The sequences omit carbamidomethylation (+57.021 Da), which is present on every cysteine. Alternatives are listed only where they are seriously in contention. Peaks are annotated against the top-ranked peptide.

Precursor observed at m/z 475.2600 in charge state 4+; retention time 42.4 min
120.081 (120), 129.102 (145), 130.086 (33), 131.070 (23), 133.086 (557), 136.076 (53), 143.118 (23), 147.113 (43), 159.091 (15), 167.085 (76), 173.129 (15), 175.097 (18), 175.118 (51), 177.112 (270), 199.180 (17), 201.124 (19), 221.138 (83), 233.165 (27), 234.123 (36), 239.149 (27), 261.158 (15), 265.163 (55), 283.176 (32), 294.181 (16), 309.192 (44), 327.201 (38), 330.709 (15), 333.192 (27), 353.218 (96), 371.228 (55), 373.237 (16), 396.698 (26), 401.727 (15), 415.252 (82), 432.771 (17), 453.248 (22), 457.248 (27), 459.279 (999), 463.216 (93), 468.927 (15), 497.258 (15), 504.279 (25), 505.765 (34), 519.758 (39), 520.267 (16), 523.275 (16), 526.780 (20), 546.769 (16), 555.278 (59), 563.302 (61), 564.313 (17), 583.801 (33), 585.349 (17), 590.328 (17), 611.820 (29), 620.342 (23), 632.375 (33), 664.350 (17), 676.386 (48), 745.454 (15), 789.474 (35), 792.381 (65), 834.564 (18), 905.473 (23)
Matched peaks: no ion series assigned
Suggested sequence: no confident match
Precursor neutral mass: 1897.011 Da

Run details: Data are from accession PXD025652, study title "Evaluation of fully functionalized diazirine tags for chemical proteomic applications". Organism(s): Homo sapiens. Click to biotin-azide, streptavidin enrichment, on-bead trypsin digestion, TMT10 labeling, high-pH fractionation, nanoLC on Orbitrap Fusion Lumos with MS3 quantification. Digest: trypsin. Spectra were acquired by HCD fragmentation; the instrument was Orbitrap Fusion Lumos.